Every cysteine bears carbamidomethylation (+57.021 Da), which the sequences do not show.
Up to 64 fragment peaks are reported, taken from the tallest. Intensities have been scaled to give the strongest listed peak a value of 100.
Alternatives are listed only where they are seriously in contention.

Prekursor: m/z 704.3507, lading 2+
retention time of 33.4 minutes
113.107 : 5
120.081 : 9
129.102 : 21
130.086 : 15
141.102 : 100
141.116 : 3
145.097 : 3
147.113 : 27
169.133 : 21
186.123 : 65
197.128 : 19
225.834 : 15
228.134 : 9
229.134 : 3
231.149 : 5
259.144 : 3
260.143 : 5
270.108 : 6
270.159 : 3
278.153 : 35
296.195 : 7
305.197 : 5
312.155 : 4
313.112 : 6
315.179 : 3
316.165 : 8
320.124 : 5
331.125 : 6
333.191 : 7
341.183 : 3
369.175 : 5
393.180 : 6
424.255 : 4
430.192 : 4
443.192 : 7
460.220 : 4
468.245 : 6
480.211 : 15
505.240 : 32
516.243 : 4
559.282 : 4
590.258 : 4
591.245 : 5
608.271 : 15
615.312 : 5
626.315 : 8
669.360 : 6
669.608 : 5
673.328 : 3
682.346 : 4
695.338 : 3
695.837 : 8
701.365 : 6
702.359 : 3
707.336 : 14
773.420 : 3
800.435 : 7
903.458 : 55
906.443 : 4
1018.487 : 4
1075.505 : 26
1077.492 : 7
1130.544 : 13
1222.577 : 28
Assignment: KFNDPVVQADM(+15.99)K
Estimated probability: 98%
Other contenders: none
Modifications: oxidation on M11; Molecular formula: C61H98N16O20S; Calculated monoisotopic mass: 1406.6864 Da; Precursor mass error: +0.3 ppm; Intensity explained: 34%; Bond coverage: 6 of 11; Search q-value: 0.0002; Taxon: Homo sapiens
Ion assignments: 147.113 y1+; 480.211 y4+; 608.271 y5+; 707.336 y6+; 903.458 y8+; 1018.487 y9+; 505.240 b4+; 701.365 b6+; 800.435 b7+; 129.102 y1-H2O+; 130.086 y1-NH3+; 590.258 y5-H2O+; 591.245 y5-NH3+; 259.144 b2-NH3+; 695.338 precursor-H2O++; 695.837 precursor-NH3++; 296.195 int(PVV); 312.155 int(DPV); 424.255 int(PVVQ); 120.081 Imm-F

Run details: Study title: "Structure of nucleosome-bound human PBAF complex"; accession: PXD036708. The sample was prepared from Homo sapiens. Experimental condition: strain: Expi293F; material: purified recombinant PBAF complex bound to acetylated nucleosome; treatment: DSS cross-linking with ADP-BeF3. The sample was digested using trypsin. Acquisition: HCD on Q Exactive.